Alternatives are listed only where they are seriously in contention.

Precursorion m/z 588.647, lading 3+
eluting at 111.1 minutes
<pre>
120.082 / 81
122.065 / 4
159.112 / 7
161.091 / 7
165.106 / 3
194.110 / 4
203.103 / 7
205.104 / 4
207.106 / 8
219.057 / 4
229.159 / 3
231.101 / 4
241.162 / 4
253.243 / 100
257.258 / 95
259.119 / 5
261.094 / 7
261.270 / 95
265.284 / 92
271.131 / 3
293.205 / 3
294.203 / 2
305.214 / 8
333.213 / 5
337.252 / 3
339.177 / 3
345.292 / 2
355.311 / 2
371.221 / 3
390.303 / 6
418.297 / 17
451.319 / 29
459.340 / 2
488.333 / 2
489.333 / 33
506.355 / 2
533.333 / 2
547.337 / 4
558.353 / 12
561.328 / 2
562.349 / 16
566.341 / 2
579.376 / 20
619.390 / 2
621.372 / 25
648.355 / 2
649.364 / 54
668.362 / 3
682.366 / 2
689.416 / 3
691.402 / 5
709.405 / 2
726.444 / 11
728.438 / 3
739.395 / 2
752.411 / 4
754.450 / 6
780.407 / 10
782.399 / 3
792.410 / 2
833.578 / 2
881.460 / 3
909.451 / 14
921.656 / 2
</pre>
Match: (tmtpro)-LAC(cam)MEEFQK(tmtpro)
P(correct): 0.99
Modified residues: a TMTpro tag on the N-terminus, carbamidomethylation on C3 and a TMTpro tag on K9
Formula: C65[13C]14H128N14[15N]4O22S2
Intensity explained: 37%
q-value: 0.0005
Measured neutral mass: 1762.919 Da
Stretches of unproven order: none
Fragment assignments:
m/z 120.082: imm(F)
m/z 649.364: b3
m/z 489.333: b2
m/z 451.319: y1
m/z 621.372: a3
m/z 579.376: y2
m/z 418.297: b1
m/z 562.349: y2-NH3
m/z 909.451: b5
m/z 726.444: y3
m/z 780.407: b4
m/z 305.214: whole tag
m/z 390.303: a1
m/z 752.411: a4

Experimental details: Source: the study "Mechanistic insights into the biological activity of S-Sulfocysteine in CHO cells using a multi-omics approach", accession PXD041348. The sample comes from Cricetulus griseus. Conditions of this sample: run type: fraction series; strain: CHO-K1 GS; material: cells; extract: tryptic peptides, high pH reversed-phase fraction; fraction: fraction 3. The proteins had been digested by trypsin. MS instrument: timsTOF Pro.